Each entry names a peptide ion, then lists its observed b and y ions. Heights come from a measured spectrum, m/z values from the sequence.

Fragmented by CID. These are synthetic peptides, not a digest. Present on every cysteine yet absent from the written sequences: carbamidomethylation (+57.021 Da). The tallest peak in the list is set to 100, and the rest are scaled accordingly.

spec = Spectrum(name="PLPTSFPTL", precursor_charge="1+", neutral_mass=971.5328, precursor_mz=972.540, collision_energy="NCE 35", peaks={330.202: (8, "y3"), 409.245: (6, "b4"), 477.271: (7, "y4"), 496.277: (4, "b5"), 564.303: (2, "y5"), 643.345: (65, "b6"), 740.398: (4, "b7"), 762.403: (100, "y7"), 841.445: (9, "b8"), 875.487: (2, "y8")})

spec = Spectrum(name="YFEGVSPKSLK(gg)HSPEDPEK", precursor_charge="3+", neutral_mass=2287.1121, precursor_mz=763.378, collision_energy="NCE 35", peaks={244.621: (1, "y4^2+"), 276.155: (2, "y2"), 311.139: (6, "b2"), 357.669: (3, "y6^2+"), 373.208: (30, "y3"), 401.185: (2, "y7^2+"), 440.182: (4, "b3"), 454.729: (2, "b8^2+"), 469.714: (5, "y8^2+"), 488.235: (6, "y4"), 497.203: (4, "b4"), 498.245: (2, "b9^2+"), 554.787: (6, "b10^2+"), 590.783: (3, "y9^2+"), 596.271: (4, "b5"), 617.278: (8, "y5"), 647.325: (4, "y10^2+"), 675.856: (5, "b11^2+"), 683.304: (9, "b6"), 690.841: (5, "y11^2+"), 714.330: (13, "y6"), 744.386: (24, "b12^2+"), 754.889: (14, "y12^2+"), 780.356: (3, "b7"), 787.902: (8, "b13^2+"), 801.362: (9, "y7"), 803.415: (17, "y13^2+"), 836.428: (2, "b14^2+"), 846.931: (20, "y14^2+"), 896.465: (2, "y15^2+"), 900.949: (10, "b15^2+"), 908.451: (2, "b8"), 924.976: (21, "y16^2+"), 938.421: (7, "y8"), 958.463: (100, "b16^2+"), 989.497: (57, "y17^2+"), 995.483: (2, "b9"), 1063.032: (6, "y18^2+"), 1071.510: (10, "b18^2+"), 1108.567: (2, "b10"), 1180.559: (2, "y9"), 1350.705: (2, "b11"), 1380.675: (2, "y11"), 1605.823: (1, "y13")})

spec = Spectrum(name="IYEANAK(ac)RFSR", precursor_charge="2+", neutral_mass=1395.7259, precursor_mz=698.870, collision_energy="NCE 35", peaks={262.151: (4, "y2"), 277.155: (13, "b2"), 368.217: (4, "y5^2+"), 403.735: (7, "y6^2+"), 406.197: (7, "b3"), 409.219: (16, "y3"), 460.757: (5, "y7^2+"), 477.234: (3, "b4"), 494.764: (2, "b8^2+"), 496.275: (100, "y8^2+"), 560.797: (13, "y9^2+"), 565.320: (3, "y4"), 591.277: (3, "b5"), 611.814: (1, "b10^2+"), 642.328: (15, "y10^2+"), 662.314: (4, "b6"), 735.426: (3, "y5"), 806.463: (2, "y6"), 832.420: (2, "b7"), 920.506: (3, "y7"), 988.521: (13, "b8"), 991.543: (3, "y8"), 1120.586: (3, "y9"), 1135.589: (7, "b9"), 1222.621: (24, "b10")})

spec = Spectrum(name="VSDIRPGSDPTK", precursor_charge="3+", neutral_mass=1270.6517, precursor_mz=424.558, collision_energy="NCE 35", peaks={187.108: (10, "b2"), 286.164: (2, "b5^2+"), 302.135: (3, "b3"), 345.213: (15, "y3"), 351.177: (1, "y7^2+"), 363.201: (1, "b7^2+"), 406.717: (8, "b8^2+"), 415.219: (30, "b4"), 460.240: (1, "y4"), 464.230: (11, "b9^2+"), 485.769: (21, "y9^2+"), 512.757: (3, "b10^2+"), 543.283: (100, "y10^2+"), 563.280: (2, "b11^2+"), 571.320: (2, "b5"), 586.799: (99, "y11^2+"), 701.346: (2, "y7")})

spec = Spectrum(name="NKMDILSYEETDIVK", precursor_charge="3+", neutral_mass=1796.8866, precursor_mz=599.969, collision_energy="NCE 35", peaks={243.145: (22, "b2"), 245.110: (12, "b4^2+"), 246.181: (15, "y2"), 288.174: (8, "y5^2+"), 301.652: (3, "b5^2+"), 352.695: (9, "y6^2+"), 358.194: (14, "b6^2+"), 359.265: (13, "y3"), 374.186: (10, "b3"), 401.710: (10, "b7^2+"), 417.216: (14, "y7^2+"), 474.292: (50, "y4"), 483.242: (66, "b8^2+"), 489.213: (6, "b4"), 498.748: (57, "y8^2+"), 542.264: (95, "y9^2+"), 547.763: (42, "b9^2+"), 575.340: (61, "y5"), 612.284: (8, "b10^2+"), 655.348: (7, "y11^2+"), 662.808: (29, "b11^2+"), 704.383: (88, "y6"), 712.861: (16, "y12^2+"), 715.381: (79, "b6"), 720.322: (21, "b12^2+"), 776.864: (78, "b13^2+"), 778.382: (28, "y13^2+"), 802.413: (48, "b7"), 826.398: (100, "b14^2+"), 833.425: (68, "y7"), 842.429: (36, "y14^2+"), 965.476: (16, "b8"), 996.488: (16, "y8"), 1083.520: (12, "y9")})

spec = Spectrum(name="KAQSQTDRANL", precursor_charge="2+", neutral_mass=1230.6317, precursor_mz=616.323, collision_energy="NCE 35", peaks={200.139: (11, "b2"), 328.198: (11, "b3"), 415.230: (5, "b4"), 452.728: (11, "y8^2+"), 458.236: (42, "b8^2+"), 473.283: (63, "y4"), 493.754: (26, "b9^2+"), 516.757: (11, "y9^2+"), 543.289: (37, "b5"), 550.776: (63, "b10^2+"), 552.276: (11, "y10^2+"), 588.310: (26, "y5"), 644.336: (5, "b6"), 689.358: (58, "y6"), 759.363: (58, "b7"), 817.416: (42, "y7"), 904.448: (100, "y8"), 915.464: (16, "b8"), 986.501: (5, "b9"), 1032.507: (63, "y9"), 1103.544: (95, "y10")})

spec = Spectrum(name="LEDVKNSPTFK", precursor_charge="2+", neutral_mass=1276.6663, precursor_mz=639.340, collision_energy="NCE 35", peaks={243.134: (5, "b2"), 294.181: (17, "y2"), 358.161: (7, "b3"), 393.703: (1, "b7^2+"), 395.229: (9, "y3"), 442.230: (2, "b8^2+"), 457.229: (3, "b4"), 460.764: (2, "y8^2+"), 492.282: (54, "y4"), 492.753: (9, "b9^2+"), 518.277: (2, "y9^2+"), 566.288: (2, "b10^2+"), 579.314: (45, "y5"), 582.798: (6, "y10^2+"), 585.324: (31, "b5"), 693.357: (100, "y6"), 699.367: (15, "b6"), 786.399: (28, "b7"), 821.452: (2, "y7"), 883.452: (1, "b8"), 920.520: (2, "y8"), 984.500: (29, "b9"), 1131.568: (43, "b10")})

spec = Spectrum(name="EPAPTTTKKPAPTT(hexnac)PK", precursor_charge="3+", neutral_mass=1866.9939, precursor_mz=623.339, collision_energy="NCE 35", peaks={244.166: (3, "y2"), 298.140: (1, "b3"), 373.700: (5, "y5^2+"), 395.193: (1, "b4"), 413.719: (17, "b8^2+"), 457.745: (100, "y7^2+"), 477.766: (16, "b9^2+"), 496.240: (1, "b5"), 521.793: (36, "y8^2+"), 526.293: (9, "b10^2+"), 548.293: (68, "y3"), 561.811: (14, "b11^2+"), 585.840: (13, "y9^2+"), 597.288: (11, "b6"), 610.338: (1, "b12^2+"), 636.364: (9, "y10^2+"), 686.888: (21, "y11^2+"), 737.412: (13, "y12^2+"), 746.393: (61, "y5"), 785.938: (22, "y13^2+"), 812.925: (1, "b14^2+"), 817.430: (8, "y6"), 821.457: (19, "y14^2+"), 861.451: (21, "b15^2+"), 914.483: (75, "y7"), 954.525: (3, "b9"), 1042.578: (9, "y8")})